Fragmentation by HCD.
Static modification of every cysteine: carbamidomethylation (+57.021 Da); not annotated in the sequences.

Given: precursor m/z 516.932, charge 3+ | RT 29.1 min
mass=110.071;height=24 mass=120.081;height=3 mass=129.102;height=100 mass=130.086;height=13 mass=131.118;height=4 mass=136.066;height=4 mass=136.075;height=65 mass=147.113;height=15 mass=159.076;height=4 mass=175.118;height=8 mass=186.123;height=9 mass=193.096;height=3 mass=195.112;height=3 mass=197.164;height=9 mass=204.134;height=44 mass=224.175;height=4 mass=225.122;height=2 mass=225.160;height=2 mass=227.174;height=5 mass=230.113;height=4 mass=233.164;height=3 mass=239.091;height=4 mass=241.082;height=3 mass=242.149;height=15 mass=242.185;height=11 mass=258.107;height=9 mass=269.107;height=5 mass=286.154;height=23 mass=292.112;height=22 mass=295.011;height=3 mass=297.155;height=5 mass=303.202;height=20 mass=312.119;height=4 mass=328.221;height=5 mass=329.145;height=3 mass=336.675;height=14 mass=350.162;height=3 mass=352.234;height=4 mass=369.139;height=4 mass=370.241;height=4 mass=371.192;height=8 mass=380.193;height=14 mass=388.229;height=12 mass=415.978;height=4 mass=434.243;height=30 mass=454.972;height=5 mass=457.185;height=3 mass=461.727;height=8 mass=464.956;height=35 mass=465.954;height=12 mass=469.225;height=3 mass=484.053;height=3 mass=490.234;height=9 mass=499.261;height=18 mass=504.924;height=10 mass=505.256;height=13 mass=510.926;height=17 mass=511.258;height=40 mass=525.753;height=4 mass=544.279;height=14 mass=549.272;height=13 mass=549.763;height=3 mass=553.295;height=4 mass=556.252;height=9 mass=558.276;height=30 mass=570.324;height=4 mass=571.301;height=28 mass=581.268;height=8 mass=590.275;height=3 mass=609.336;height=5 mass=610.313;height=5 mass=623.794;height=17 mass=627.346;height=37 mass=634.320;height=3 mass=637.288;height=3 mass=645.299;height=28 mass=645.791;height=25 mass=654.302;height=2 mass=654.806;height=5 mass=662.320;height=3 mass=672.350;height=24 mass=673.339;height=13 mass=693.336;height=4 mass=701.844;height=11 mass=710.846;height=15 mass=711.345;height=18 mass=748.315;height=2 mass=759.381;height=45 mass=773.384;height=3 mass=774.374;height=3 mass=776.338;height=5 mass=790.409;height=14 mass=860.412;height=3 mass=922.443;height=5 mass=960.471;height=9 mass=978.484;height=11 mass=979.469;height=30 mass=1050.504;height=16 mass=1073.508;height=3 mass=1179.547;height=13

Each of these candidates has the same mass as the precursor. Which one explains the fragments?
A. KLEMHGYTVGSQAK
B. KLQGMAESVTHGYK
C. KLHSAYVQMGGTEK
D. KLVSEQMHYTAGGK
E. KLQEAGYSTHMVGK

Answer: E
Matched fragment ions of the b and y series: 6 for A, 8 for B, 6 for C, 7 for D and 30 for E.

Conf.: almost certain
Ions assigned:
- 110.07: Imm-H
- 129.10: y1-H2O
- 130.09: y1-NH3
- 136.08: Imm-Y
- 147.11: y1
- 186.12: y2-H2O
- 204.13: y2
- 224.18: b2-H2O
- 225.16: b2-NH3
- 230.11: internal-QE-CO
- 242.15: internal-LQ
- 242.19: b2
- 258.11: internal-QE
- 269.11: internal-HM
- 286.15: y5++
- 303.20: y3
- 329.15: internal-QEA
- 336.68: y6++
- 352.23: b3-H2O
- 370.24: b3
- 371.19: y7-H2O++
- 380.19: y7++
- 434.24: y4
- 457.19: internal-STHM
- 461.73: y8++
- 469.23: internal-THMV
- 490.23: y9++
- 510.93: prec-H2O+++
- 511.26: prec-NH3+++
- 525.75: y10++
- 549.27: b10-H2O++
- 549.76: b10-NH3++
- 553.30: b5-NH3
- 558.28: b10++
- 570.32: b5
- 571.30: y5
- 581.27: y11-H2O++
- 590.28: y11++
- 609.34: b6-H2O
- 610.31: b6-NH3
- 623.79: b11++
- 627.35: b6
- 645.30: y12-H2O++
- 645.79: y12-NH3++
- 654.30: y12++
- 672.35: y6
- 673.34: b12++
- 693.34: b13-NH3++
- 701.84: b13++
- 710.85: y13++
- 711.35: y13++ isotope
- 759.38: y7
- 773.38: b7-NH3
- 790.41: b7
- 860.41: b8-NH3
- 922.44: y8
- 960.47: b9-H2O
- 978.48: b9
- 979.47: y9
- 1050.50: y10
- 1179.55: y11